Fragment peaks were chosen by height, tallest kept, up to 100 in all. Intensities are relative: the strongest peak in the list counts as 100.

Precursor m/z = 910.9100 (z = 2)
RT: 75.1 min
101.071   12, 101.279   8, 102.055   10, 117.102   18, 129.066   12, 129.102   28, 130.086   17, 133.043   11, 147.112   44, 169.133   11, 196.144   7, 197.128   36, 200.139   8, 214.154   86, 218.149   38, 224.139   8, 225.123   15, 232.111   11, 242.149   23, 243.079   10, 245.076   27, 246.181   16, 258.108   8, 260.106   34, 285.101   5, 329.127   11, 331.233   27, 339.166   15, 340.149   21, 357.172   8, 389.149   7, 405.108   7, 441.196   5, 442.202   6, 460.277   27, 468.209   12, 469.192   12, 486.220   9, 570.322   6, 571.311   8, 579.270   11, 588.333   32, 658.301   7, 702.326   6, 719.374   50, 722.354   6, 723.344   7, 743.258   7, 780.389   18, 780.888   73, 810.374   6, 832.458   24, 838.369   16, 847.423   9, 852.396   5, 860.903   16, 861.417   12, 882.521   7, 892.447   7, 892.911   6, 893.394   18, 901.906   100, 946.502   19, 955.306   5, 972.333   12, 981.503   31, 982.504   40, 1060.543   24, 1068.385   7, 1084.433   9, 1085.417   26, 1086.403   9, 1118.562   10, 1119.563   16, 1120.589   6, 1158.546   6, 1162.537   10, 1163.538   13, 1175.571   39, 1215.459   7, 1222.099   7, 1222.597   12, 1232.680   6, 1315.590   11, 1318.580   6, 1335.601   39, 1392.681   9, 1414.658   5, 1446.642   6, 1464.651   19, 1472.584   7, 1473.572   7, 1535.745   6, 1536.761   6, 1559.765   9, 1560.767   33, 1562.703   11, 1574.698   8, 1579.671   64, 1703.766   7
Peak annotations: y1 (147.112) | y2 (218.149) | y3 (331.233) | y4 (460.277) | y5 (588.333) | y6 (719.374) | y7 (832.458) | y8 (946.502) | y9 (1060.543) | y10 (1175.571) | y11 (1335.601) | y12 (1464.651) | y13 (1579.671) | b2 (242.149) | b3 (357.172) | b4 (486.220) | y1-H2O (129.102) | y1-NH3 (130.086) | y2-H2O (200.139) | y5-H2O (570.322) | y5-NH3 (571.311) | y10-NH3 (1158.546) | y11-NH3 (1318.580) | y12-H2O (1446.642) | y14-NH3++ (838.369) | b2-H2O (224.139) | b2-NH3 (225.123) | b3-H2O (339.166) | b3-NH3 (340.149) | b4-H2O (468.209) | b4-NH3 (469.192) | b6-H2O (743.258) | b8-NH3 (972.333) | b9-H2O (1084.433) | b9-NH3 (1085.417) | b12-H2O (1472.584) | b12-NH3 (1473.572) | a1 (101.071) | a2 (214.154) | p-H2O++ (901.906) | internal MQ-CO (232.111) | internal DE (245.076) | internal QE (258.108) | internal MQ (260.106) | internal MQE (389.149) | internal DEC[Carbamidomethyl] (405.108) | immonium E (102.055) | immonium C(cam) (133.043)
Sequence: QIDEC[Carbamidomethyl]DNNLMQELAK
Confidence in the match: 99%
Other contenders: none
Modifications: carbamidomethylation on C5
Elemental formula: C73H121N21O29S2
Theoretical neutral mass: 1819.8080 Da
Error: -1.4 ppm
Bond coverage: 13 of 14
Observed mass: 1819.805 Da
Order taken from the database: Q1-I2

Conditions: Proteins were subjected to digestion with trypsin. For these measurements the instrument was Orbitrap Exploris 480 and fragmentation was done by HCD.